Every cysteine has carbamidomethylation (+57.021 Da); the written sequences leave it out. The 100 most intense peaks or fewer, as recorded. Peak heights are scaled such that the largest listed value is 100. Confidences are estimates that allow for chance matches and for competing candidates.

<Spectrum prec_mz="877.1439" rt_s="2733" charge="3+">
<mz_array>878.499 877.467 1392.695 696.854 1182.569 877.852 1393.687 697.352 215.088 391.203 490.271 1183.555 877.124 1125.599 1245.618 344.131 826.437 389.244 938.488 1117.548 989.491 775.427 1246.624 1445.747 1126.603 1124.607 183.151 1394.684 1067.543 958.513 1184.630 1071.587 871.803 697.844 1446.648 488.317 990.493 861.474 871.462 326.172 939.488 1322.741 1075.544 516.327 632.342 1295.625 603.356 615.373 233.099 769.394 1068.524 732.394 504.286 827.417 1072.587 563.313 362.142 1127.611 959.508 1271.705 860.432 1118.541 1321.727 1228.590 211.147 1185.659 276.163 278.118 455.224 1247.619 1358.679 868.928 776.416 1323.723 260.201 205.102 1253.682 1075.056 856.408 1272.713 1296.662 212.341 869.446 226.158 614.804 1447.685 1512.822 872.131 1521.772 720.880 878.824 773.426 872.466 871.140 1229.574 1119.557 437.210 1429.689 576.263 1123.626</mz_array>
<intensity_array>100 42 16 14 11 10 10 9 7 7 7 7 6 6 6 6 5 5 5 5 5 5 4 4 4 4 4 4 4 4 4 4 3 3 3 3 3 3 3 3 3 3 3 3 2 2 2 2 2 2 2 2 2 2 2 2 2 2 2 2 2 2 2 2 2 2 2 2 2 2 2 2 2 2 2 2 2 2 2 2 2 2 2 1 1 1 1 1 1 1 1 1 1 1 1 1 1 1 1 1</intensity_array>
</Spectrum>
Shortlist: {"KPGVVYEGQLISIQQYGHQEVTR": "99%"}
PTMs: none
Molecular formula: C117H185N33O36
Calculated mass: 2628.3660 Da
Mass error: +16.7 ppm
Bond coverage: 15 of 22
Protein: Fibronectin (FN1, P02751)
Protein positions: 672-694
Protein's organism: Homo sapiens
Observed mass: 2628.410 Da
Order not shown by the fragments: K1-P2, G3-V5, Y6-E7, G8-Q9, E20-V21, T22-R23
Matched peaks: y2 at 276.163; y4 at 504.286; y5 at 632.342; y6 at 769.394; y7 at 826.437; y8 at 989.491; y9 at 1117.548; y10 at 1245.618; y11 at 1358.679; y12 at 1445.747; y18^2 at 1075.056; b2 at 226.158; b7 at 773.426; b9 at 958.513; b10 at 1071.587; b12 at 1271.705; b14 at 1512.822; y10-17 at 1228.590; y10-17^2 at 614.804; b12-18 at 1253.682; p-18^3 at 871.140; p-17^3 at 871.462; p-17^3 13C at 871.803; p-17^3 13C2 at 872.131; p-17^3 13C3 at 872.466; b9 13C at 959.508; y8 13C at 990.493; b10 13C at 1072.587; y9 13C at 1118.541; y10 13C at 1246.624; y10 13C2 at 1247.619; b12 13C at 1272.713

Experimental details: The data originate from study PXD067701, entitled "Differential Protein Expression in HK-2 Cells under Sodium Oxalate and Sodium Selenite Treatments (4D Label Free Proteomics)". The sample was taken from Homo sapiens. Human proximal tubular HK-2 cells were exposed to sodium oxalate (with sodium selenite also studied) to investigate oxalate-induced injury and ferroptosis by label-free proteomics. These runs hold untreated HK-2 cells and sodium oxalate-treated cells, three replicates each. Digested with trypsin. Fragment spectra were generated by HCD and measured on Q Exactive.